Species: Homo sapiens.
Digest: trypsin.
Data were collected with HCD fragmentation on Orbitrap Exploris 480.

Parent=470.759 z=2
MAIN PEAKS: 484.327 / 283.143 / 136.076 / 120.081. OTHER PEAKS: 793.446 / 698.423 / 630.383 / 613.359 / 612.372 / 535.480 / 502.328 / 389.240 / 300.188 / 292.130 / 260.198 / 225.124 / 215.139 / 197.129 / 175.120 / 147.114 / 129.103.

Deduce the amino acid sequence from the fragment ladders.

The precursor ion at m/z 470.759 carries charge 2+, so its neutral mass is 939.503 Da.

We read the y series from the C-terminus, starting from water plus a proton (19.018):
y1 147.114: +128.096 = K
y2 260.198: +113.084 = L/I
y3 389.240: +129.042 = E
y4 502.328: +113.088 = L/I
y5 630.383: +128.055 = Q
y6 793.446: +163.063 = Y
Final y -> MH+: 147.06 = F

Match = FYQLELK, mass (calc.) = 939.507 Da. The masses do not tell L from I, so that choice is not read from the ladders.

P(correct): 0.99
Fragment ions: imm(F) (120.081); imm(Y) (136.076); a2 (283.143); y5-17 (613.359); y5 (630.383); y2 (260.198); y6 (793.446); y1 (147.114); y5-18 (612.372); y1-18 (129.103); y4 (502.328); internal YQ (292.130); y3 (389.240)